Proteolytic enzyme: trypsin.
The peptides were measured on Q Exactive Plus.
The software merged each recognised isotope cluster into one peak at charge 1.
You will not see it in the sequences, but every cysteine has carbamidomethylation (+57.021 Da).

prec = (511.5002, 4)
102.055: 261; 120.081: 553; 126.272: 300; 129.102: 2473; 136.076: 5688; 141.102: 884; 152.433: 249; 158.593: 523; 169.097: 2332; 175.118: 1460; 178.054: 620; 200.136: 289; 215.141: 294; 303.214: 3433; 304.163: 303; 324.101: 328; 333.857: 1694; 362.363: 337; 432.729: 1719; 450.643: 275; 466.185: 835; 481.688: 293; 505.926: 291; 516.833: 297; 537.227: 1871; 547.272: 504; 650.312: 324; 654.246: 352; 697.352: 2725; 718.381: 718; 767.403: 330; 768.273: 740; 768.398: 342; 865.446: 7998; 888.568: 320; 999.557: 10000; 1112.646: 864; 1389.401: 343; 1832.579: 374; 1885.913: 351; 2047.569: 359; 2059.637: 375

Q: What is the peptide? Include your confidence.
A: YCMAQNYLPAIKDGDKR (99%)

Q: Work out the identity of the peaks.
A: 136.076 = immonium Y; 141.102 = int(PA-CO); 169.097 = int(PA); 175.118 = y1+; 303.214 = y2+; 324.101 = b2+; 333.857 = y9+++; 654.246 = b5+; 718.381 = y6+; 768.273 = b6+; 999.557 = y9+; 1112.646 = y10+

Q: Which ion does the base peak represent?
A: The peak at m/z 999.557 belongs to y9+, i.e. the last 9 residues (PAIKDGDKR), charge 1+.